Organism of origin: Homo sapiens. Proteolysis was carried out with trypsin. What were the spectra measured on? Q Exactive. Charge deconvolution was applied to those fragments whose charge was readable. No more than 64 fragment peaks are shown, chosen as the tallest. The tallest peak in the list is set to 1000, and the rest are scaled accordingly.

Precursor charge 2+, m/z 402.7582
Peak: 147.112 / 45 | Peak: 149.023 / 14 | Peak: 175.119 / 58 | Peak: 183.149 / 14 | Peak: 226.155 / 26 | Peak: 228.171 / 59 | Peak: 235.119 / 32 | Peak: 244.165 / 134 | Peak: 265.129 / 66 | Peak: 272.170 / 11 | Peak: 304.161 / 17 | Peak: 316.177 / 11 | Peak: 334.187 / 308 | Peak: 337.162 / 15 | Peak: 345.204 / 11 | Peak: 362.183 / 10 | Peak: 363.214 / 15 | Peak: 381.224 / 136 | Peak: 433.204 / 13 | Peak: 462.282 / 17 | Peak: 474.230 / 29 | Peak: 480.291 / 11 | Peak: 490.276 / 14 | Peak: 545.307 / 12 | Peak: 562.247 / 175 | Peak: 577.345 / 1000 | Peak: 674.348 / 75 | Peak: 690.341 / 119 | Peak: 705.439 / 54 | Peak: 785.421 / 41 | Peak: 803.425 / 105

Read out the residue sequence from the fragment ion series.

From precursor m/z 402.7582 and charge 2+, the neutral mass comes to 803.502 Da.

The y series goes from the C-terminus, and its starting value is water plus a proton (19.018):
y1 147.112: +128.094 = K
y2 244.165: +97.053 = P
y3 381.224: +137.059 = H
y4 480.291: +99.067 = V
y5 577.345: +97.054 = P
y6 705.439: +128.094 = K
From the final y ion to the full peptide (MH+): 99.07 = V

Calculated mass 803.502 Da; matched peptide VKPVHPK.

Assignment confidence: 0.99
Ion assignments:
m/z 147.112: y1
m/z 226.155: y2-H2O
m/z 228.171: b2
m/z 235.119: HP internal
m/z 244.165: y2
m/z 272.170: b5-H2O++
m/z 334.187: PVH internal
m/z 363.214: y3-H2O
m/z 381.224: y3
m/z 462.282: y4-H2O
m/z 480.291: y4
m/z 577.345: y5
m/z 705.439: y6